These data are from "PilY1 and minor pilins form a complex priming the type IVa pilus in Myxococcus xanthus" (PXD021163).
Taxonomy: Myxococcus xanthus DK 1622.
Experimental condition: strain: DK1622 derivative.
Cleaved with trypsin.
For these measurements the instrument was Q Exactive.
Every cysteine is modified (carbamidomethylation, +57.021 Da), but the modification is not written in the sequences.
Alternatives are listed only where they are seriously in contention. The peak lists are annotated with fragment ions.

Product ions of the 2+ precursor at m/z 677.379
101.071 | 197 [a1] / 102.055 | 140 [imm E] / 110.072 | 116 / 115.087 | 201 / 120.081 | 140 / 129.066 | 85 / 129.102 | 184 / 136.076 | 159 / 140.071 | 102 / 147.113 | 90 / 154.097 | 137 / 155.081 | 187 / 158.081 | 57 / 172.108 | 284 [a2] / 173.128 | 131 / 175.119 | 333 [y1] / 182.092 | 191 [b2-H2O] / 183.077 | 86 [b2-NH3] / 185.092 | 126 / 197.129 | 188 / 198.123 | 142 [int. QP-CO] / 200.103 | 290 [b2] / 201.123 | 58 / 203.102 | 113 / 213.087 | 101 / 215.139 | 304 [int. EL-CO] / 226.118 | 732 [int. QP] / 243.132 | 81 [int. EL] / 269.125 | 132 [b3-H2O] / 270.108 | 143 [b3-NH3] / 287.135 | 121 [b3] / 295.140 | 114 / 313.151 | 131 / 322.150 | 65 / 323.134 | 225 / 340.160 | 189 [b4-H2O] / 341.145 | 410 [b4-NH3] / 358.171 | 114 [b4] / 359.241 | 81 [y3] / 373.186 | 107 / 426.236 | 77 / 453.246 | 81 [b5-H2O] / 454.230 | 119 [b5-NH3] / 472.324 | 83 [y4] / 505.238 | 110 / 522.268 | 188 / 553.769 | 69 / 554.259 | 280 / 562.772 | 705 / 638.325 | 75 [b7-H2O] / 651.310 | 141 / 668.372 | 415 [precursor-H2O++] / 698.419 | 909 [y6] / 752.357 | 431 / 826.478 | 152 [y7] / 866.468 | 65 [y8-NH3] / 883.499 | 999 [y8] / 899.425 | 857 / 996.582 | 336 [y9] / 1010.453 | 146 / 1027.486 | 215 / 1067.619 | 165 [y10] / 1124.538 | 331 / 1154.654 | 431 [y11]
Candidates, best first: {"QASALGQPELALR": "confident"}
PTMs: none
Theoretical neutral mass: 1352.7412 Da
Cleavages seen: 9 of 12
Protein match: WGR domain protein (MXAN_5849, Q1D037)
Position in protein: 210-222
Order taken from the database: Q1-A2, P8-E9, A11-L12
Further peaks fit a co-eluting peptide: ETPQFTEAFER/2 at m/z 677.82, with y4 522.268, y5 651.310, y6 752.357, y7 899.425, y8 1027.486, y9 1124.538